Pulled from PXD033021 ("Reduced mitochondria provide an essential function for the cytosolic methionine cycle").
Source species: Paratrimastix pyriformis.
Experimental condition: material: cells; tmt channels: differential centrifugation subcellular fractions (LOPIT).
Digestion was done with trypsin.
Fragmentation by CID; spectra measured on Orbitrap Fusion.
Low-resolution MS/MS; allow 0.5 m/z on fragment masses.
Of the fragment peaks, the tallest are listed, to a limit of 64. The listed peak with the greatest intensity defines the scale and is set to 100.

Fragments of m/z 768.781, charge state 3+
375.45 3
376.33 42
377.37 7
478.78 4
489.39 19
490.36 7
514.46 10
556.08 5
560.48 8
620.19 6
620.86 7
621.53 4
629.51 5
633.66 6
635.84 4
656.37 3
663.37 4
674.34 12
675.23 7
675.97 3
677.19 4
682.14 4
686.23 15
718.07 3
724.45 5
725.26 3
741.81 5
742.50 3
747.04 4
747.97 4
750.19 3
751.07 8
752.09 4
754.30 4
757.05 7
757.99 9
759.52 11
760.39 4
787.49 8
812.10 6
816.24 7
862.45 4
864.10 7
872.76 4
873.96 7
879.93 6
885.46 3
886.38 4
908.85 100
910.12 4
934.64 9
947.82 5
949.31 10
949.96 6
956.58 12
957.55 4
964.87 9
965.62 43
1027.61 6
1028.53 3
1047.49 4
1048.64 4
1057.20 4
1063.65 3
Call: [TMT6plex]-SPVSATLAATEIM[Oxidation]LNAIK[TMT6plex]
Confidence: 0.99
Mods: a TMT 6/10/11-plex tag on the N-terminus, oxidation on M13 and a TMT 6/10/11-plex tag on K18
Molecular formula: C96[13C]8H180N22[15N]2O31S
Protein match: deoxyribose-phosphate aldolase (PAPYR_5681, A0ABQ8ULX1)
Protein's organism: Paratrimastix pyriformis
Observed mass: 2303.321 Da
Residues the ladder does not order: S1-L7, T10-I12
Fragment matches:
| m/z | ion |
|---|---|
| 908.85 | b16++ |
| 376.33 | y1 |
| 489.39 | y2 |
| 686.23 | b12++ |
| 674.34 | y4 |
| 956.58 | b8 |
| 759.52 | b13++ |
| 514.46 | b9++ |
| 757.99 | y12-H2O++ |
| 934.64 | y6 |
| 964.87 | b17++ |
| 560.48 | y3 |
| 787.49 | y5 |
| 490.36 | y2 isotope |
| 377.37 | y1 isotope |
| 1027.61 | b9 |
| 957.55 | b8 isotope |
| 1028.53 | b9 isotope |
| 885.46 | b7 |